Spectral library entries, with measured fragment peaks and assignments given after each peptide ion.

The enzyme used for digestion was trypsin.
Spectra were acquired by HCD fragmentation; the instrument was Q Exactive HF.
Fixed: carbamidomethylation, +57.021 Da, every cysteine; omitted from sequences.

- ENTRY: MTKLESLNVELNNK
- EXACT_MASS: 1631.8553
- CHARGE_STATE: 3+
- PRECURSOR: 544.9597
Peak|peak_mz|rel_int|Ion
1|120.081|7|
2|129.103|100|y1-H2O
3|130.086|5|y1-NH3
4|134.994|25|
5|136.076|15|
6|141.103|6|
7|147.113|16|y1
8|150.988|17|
9|160.080|20|
10|166.966|16|
11|167.020|56|
12|173.129|15|internal SL-CO
13|178.053|17|
14|183.023|45|
15|183.058|5|
16|186.004|14|
17|186.124|32|internal NV-CO
18|197.129|6|
19|197.165|5|
20|201.123|18|internal SL
21|203.031|15|
22|205.101|14|a2
23|210.026|33|
24|214.118|14|internal NV
25|215.139|14|internal LE-CO
26|216.098|13|
27|225.123|6|internal LE-H2O
28|226.119|22|
29|228.136|19|internal LN
30|229.093|10|internal NN
31|229.118|6|internal VE
32|230.150|12|internal TK
33|233.095|12|b2
34|243.134|6|internal LE
35|244.129|17|y2-NH3
36|261.157|37|y2
37|303.378|9|
38|323.136|16|
39|341.146|6|
40|343.162|13|internal NVE
41|358.171|22|y3-NH3
42|375.200|54|y3
43|456.261|6|b4-H2O
44|458.265|6|internal KLES
45|474.278|6|b4
46|488.284|75|y4
47|527.045|5|
48|571.351|5|
49|599.312|29|y5-H2O
50|603.321|6|b5
51|617.327|79|y5
52|672.343|15|b6-H2O
53|673.331|6|b6-NH3
54|685.387|5|
55|690.346|28|b6
56|716.393|32|y6
57|726.378|11|
58|785.425|11|b7-H2O
59|803.431|12|b7
60|813.405|7|y7-NH3
61|830.439|25|y7
62|840.481|11|
63|917.478|6|b8
64|1045.806|6|
Conf.: 99%

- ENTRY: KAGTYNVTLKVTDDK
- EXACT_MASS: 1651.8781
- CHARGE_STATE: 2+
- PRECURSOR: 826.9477
Peak|peak_mz|rel_int|Ion
1|129.103|100|y1-H2O
2|130.086|8|y1-NH3
3|136.076|25|imm Y
4|147.113|23|y1
5|150.988|9|
6|155.118|6|
7|160.043|6|
8|166.965|6|
9|173.128|6|
10|192.015|15|
11|208.509|7|
12|208.530|9|
13|210.026|99|
14|211.010|7|
15|230.113|9|internal AGT
16|262.140|72|y2
17|303.432|7|
18|328.017|50|
19|330.012|6|
20|334.139|6|
21|335.145|9|
22|340.198|7|b4-H2O
23|344.012|32|
24|344.999|18|
25|362.023|38|
26|377.168|28|y3
27|465.034|28|
28|465.943|23|
29|466.036|36|
30|478.216|44|y4
31|503.265|6|b5-H2O
32|521.271|7|b5
33|559.269|6|y5-H2O
34|577.286|38|y5
35|645.316|8|
36|687.364|6|y6-H2O
37|705.376|26|y6
38|727.381|9|y13²⁺
39|734.382|25|b7
40|753.889|18|b14²⁺
41|762.907|14|y14²⁺
42|809.918|6|
43|817.938|29|prec-H2O²⁺
44|818.453|45|y7
45|835.423|9|b8
46|849.431|9|
47|919.511|45|y8
48|948.517|30|b9
49|950.482|23|
50|976.543|6|
51|1018.576|7|y9
52|1046.363|7|
53|1047.598|6|
54|1076.614|7|b10
55|1132.619|26|y10
56|1157.667|6|b11-H2O
57|1175.671|17|b11
58|1276.722|7|b12
59|1292.675|53|
60|1295.684|22|y11
61|1391.758|15|b13
62|1453.761|15|y13
63|1524.807|13|y14
64|1525.784|6|
Conf.: 99%

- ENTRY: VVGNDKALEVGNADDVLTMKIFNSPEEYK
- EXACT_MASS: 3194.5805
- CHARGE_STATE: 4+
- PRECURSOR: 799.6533
Peak|peak_mz|rel_int|Ion
1|226.120|7|
2|227.103|6|internal PE
3|244.129|15|internal DK
4|260.144|20|internal MK
5|271.142|6|internal VGN
6|302.100|7|internal ADD
7|310.176|62|y2
8|323.136|8|
9|330.131|8|internal DDV
10|356.145|14|internal PEE
11|361.192|7|internal TMK
12|380.157|14|
13|386.166|8|internal VGND
14|401.167|6|internal ADDV
15|415.194|6|internal GNDK
16|416.143|6|internal NADD
17|421.208|7|y3-H2O
18|439.221|17|y3
19|456.137|7|
20|468.222|17|
21|473.165|7|
22|486.232|27|
23|487.227|8|
24|555.209|9|
25|572.231|14|
26|585.307|7|
27|599.317|33|
28|627.822|7|y10²⁺
29|665.318|67|y5
30|666.332|24|
31|684.373|21|b7
32|698.388|7|
33|711.337|6|
34|728.359|49|
35|743.866|8|y12²⁺
36|752.350|43|y6
37|797.451|20|b8
38|827.427|47|
39|849.949|9|y14²⁺
40|850.440|6|
41|866.391|41|y7
42|907.455|7|y15²⁺
43|926.498|74|b9
44|964.973|16|y16²⁺
45|1000.490|16|y17²⁺
46|1013.459|100|y8
47|1025.559|6|b10
48|1042.298|7|
49|1057.509|7|y18²⁺
50|1077.512|15|y19-NH3²⁺
51|1082.581|16|b11
52|1086.022|24|y19²⁺
53|1126.546|96|y9
54|1136.057|13|
55|1254.637|50|y10
56|1257.099|12|
57|1299.578|6|
58|1300.574|7|
59|1385.667|29|y11
60|1386.690|30|
61|1398.661|7|
62|1469.733|6|
63|1486.727|53|y12
64|1599.809|27|y13
Conf.: 99%

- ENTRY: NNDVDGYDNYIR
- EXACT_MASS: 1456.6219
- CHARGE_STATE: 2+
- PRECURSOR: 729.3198
Peak|peak_mz|rel_int|Ion
1|129.103|31|
2|134.993|3|
3|136.076|5|imm Y
4|142.061|5|
5|167.045|7|
6|170.056|2|
7|171.023|6|
8|172.030|2|
9|175.119|25|y1
10|178.054|2|
11|184.072|23|
12|187.108|6|
13|195.041|13|
14|201.099|5|a2
15|207.549|7|
16|210.026|39|
17|212.021|10|
18|212.043|3|
19|212.067|38|b2-NH3
20|228.172|2|
21|229.094|57|b2
22|230.077|14|internal ND
23|238.082|4|
24|240.062|2|
25|268.057|2|
26|288.202|8|y2
27|294.109|6|
28|309.083|6|
29|310.067|25|
30|314.170|3|
31|323.019|6|
32|325.019|2|
33|326.110|5|b3-H2O
34|327.094|29|b3-NH3
35|329.145|2|internal NDV
36|344.121|55|b3
37|363.130|6|
38|380.158|6|
39|381.142|6|
40|384.005|9|
41|398.168|11|
42|409.139|2|
43|415.194|2|
44|426.164|2|b4-NH3
45|451.267|7|y3
46|518.040|7|
47|548.283|5|y4-NH3
48|565.310|41|y4
49|663.311|3|y5-NH3
50|680.338|21|y5
51|712.047|7|
52|798.955|6|
53|807.460|3|
54|807.967|5|
55|843.410|12|
56|900.423|71|y7
57|997.440|6|y8-H2O
58|998.423|5|y8-NH3
59|1015.450|100|y8
60|1025.435|2|
61|1045.289|2|
62|1114.520|31|y9
63|1229.546|26|y10
64|1353.584|5|
Conf.: 99%

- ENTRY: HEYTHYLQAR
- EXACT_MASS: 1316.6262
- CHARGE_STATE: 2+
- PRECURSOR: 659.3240
Peak|peak_mz|rel_int|Ion
1|92.018|3|
2|101.072|4|imm Q
3|102.056|4|imm E
4|110.064|5|
5|110.072|100|imm H
6|118.227|3|
7|129.103|14|
8|134.994|4|
9|138.066|4|
10|156.077|47|
11|166.966|3|
12|175.120|20|y1
13|194.094|4|
14|207.450|15|
15|210.027|36|
16|221.104|12|
17|228.018|3|
18|228.135|46|
19|239.115|43|a2
20|246.156|12|y2
21|249.099|16|b2-H2O
22|267.110|70|b2
23|267.961|10|
24|281.060|4|
25|291.999|3|
26|297.042|11|
27|319.141|42|
28|341.220|27|
29|357.046|9|
30|362.022|10|
31|371.916|4|
32|373.910|6|
33|385.980|36|
34|387.978|5|
35|394.217|5|y6²⁺
36|405.939|16|
37|412.164|23|b3-H2O
38|415.943|15|
39|416.942|14|
40|417.941|18|
41|430.174|13|b3
42|432.227|18|
43|472.252|13|
44|487.301|11|y4
45|513.214|11|b4-H2O
46|519.248|3|
47|581.791|6|y9-H2O²⁺
48|641.312|11|
49|650.367|22|y5
50|650.825|3|
51|787.425|31|y6
52|888.475|32|y7
53|1044.588|5|
54|1044.856|8|
55|1051.536|78|y8
56|1058.522|3|
57|1162.561|4|y9-H2O
58|1180.581|30|y9
Conf.: 99%